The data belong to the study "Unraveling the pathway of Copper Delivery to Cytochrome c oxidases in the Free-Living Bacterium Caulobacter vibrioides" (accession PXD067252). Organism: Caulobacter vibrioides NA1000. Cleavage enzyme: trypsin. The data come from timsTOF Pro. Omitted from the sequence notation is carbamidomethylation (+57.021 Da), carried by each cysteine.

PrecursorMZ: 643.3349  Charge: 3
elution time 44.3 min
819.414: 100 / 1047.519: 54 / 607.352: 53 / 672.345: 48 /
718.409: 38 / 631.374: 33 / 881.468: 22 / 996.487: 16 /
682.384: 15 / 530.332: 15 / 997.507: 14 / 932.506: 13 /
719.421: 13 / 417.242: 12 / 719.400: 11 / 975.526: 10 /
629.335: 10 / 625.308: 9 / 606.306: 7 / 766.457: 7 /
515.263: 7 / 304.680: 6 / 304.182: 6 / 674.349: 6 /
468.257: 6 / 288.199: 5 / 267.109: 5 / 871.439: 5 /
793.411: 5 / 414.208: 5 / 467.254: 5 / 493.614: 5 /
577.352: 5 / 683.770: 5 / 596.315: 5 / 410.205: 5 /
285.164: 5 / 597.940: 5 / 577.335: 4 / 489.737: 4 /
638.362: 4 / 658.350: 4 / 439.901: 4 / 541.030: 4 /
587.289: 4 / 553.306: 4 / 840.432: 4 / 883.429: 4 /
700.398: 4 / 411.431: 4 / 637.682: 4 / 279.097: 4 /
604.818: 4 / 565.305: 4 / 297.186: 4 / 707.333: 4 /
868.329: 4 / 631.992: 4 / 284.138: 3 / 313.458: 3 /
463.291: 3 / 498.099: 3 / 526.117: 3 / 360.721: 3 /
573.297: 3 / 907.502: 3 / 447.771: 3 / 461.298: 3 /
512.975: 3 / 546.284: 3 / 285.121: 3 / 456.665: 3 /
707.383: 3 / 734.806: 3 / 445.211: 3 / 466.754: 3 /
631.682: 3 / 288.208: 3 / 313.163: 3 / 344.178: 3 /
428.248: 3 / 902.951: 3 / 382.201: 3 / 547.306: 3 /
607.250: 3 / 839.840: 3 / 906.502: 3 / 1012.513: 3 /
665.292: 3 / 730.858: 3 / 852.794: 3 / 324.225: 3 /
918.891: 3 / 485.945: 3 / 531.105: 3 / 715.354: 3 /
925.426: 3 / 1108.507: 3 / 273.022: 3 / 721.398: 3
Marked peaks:
* 288.20 = y(2) +LR
* 417.24 = y(3) +E
* 530.33 = y(4) +L
* 631.37 = y(5) +T
* 718.41 = y(6) +S
* 881.47 = y(7) +Y
* 996.49 = y(8) +D
* 468.26 = b(4)
* 672.35 = b(6) +FG
* 819.41 = b(7) +F
* 410.21 = b(7) 2+
* 932.51 = b(8) +L
* 466.75 = b(8) 2+
* 1047.52 = b(9) +D
* 700.40 = y(6)-H2O
* 546.28 = y(9)-H2O 2+
* 515.26 = b(9)-H2O 2+
* 279.10 = int DY
* 344.18 = int TLE
Candidate: RPVDFGFLDYSTLELR 0.99
Modified residues: none | Chemical formula: C89H134N22O26 | Theoretical neutral mass: 1926.9840 Da | From protein: Gluconate kinase (CCNA_00968, A0A0H3C6T3) | Organism: Caulobacter vibrioides | Measured neutral mass: 1926.983 Da